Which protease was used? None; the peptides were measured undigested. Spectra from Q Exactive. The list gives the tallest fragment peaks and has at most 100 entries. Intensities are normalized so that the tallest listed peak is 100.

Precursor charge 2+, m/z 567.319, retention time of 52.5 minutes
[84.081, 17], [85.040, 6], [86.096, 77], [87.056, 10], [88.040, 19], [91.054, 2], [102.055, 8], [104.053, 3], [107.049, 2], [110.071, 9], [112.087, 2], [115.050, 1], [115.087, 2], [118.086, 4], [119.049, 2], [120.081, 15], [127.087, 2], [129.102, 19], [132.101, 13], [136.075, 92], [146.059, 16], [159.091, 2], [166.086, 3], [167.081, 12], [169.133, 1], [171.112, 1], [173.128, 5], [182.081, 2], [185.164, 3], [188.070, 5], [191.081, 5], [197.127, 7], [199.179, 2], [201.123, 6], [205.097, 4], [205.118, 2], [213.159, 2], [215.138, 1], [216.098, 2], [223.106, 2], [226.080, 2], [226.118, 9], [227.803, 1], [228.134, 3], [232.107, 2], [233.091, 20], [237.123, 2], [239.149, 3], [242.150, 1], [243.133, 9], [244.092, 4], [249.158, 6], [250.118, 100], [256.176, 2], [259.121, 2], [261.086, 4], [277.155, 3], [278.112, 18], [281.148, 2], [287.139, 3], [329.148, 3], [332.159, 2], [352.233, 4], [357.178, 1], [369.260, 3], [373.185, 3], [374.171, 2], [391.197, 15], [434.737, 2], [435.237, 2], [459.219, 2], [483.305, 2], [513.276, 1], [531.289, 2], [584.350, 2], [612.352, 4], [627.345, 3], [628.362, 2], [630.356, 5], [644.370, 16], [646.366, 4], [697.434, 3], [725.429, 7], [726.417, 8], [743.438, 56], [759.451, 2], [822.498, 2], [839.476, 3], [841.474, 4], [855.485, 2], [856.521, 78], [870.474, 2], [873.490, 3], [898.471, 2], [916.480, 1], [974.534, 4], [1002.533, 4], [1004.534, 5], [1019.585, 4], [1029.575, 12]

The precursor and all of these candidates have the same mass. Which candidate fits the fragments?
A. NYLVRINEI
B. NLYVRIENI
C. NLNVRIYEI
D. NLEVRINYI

NYLVRINEI (A).

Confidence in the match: very strong, 99%
Peak assignments: y1 132.10, y5 644.37, y6 743.44, y7 856.52, y8 1019.59, b2 278.11, b3 391.20, b5 646.37, b6 759.45, b7 873.49, b8 1002.53, y2-H2O 243.13, y3-H2O 357.18, y5-NH3 627.35, y6-H2O 725.43, y6-NH3 726.42, b2-NH3 261.09, b3-H2O 373.19, b3-NH3 374.17, b7-H2O 855.49, a1 87.06, a2 250.12, a8 974.53, LV-CO internal 185.16, LV internal 213.16, NE-CO internal 216.10, NE-H2O internal 226.08, IN internal 228.13, NE internal 244.09, YL-CO internal 249.16, VR internal 256.18, YL internal 277.16, LVR internal 369.26, VRIN internal 483.31, RINE internal 513.28, imm. L/I 86.10, imm. E 102.06, imm. R-NH3 112.09, imm. Y 136.08